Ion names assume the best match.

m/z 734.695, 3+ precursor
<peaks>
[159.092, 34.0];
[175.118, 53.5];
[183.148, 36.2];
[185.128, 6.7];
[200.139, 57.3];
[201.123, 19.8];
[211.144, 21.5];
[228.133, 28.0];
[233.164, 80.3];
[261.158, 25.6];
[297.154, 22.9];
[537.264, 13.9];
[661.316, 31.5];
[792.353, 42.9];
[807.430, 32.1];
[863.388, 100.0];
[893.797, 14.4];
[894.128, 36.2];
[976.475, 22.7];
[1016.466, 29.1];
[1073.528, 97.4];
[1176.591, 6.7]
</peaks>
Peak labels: y1 +R = 175.118, y5 = 661.316, y6 +M = 792.353, y7 +A = 863.388, y8 +L = 976.475, y9 +P = 1073.528, y9^2 = 537.264, b10 = 1016.466, IP-CO internal = 183.148, LA internal = 185.128, TV internal = 201.123, IP internal = 211.144, imm. W = 159.092
Possible sequences:
1) AGLATVDWSDIPLAMEDIER (fairly confident)
Mods: none | Molecular formula: C96H152N24O33S | Theoretical neutral mass: 2201.0674 Da | Intensity explained: 63% | Bonds covered: 7 of 19 | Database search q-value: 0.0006 | Organism: Pseudomonas putida

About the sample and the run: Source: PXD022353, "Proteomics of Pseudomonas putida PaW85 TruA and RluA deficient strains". In terms of species, the sample is from Pseudomonas putida KT2440. The sample: strain: PaW85 (KT2440 isogenic); material: whole cells; genotype: wild type; medium: M9 glucose + casamino acids; time: mid-log phase. Digest: trypsin. MS used: LTQ Orbitrap XL.